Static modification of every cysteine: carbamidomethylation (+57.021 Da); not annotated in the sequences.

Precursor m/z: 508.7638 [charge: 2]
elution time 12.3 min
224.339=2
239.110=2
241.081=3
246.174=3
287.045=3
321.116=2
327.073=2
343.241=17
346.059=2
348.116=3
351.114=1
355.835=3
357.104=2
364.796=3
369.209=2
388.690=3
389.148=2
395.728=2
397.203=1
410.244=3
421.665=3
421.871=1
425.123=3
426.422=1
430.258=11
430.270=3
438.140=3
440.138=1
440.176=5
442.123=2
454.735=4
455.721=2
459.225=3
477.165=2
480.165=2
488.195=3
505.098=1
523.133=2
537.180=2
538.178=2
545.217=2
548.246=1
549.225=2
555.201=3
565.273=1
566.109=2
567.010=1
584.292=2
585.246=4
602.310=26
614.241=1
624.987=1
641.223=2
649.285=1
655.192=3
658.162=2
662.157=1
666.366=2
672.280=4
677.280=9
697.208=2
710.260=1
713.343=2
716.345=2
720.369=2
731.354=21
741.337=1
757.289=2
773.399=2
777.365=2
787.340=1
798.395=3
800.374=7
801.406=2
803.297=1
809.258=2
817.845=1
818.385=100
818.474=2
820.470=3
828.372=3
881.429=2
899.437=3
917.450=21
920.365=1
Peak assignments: 430.258 = y4, 602.310 = y6, 731.354 = y7, 818.385 = y8, 917.450 = y9, 459.225 = y9++, 713.343 = y7-H2O, 800.374 = y8-H2O, 899.437 = y9-H2O, 397.203 = b4-H2O
Top hit: VVSEGDSPVK
Certainty: 99%
Mods: none
Formula: C43H73N11O17
Calculated monoisotopic mass: 1015.5186 Da
Precursor error: -5.4 ppm
Explained intensity: 52%
Bond coverage: 5 of 9
Protein: DNA ligase (LIG1, A0A3S5ZPU0)
Stretches of unproven order: G5-D6, S7-K10

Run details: The biological material was derived from Bos taurus. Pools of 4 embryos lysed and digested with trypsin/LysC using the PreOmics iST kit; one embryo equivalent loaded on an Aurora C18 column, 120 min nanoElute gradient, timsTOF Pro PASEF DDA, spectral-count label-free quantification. Protein cleavage by trypsin. Acquisition was done on timsTOF.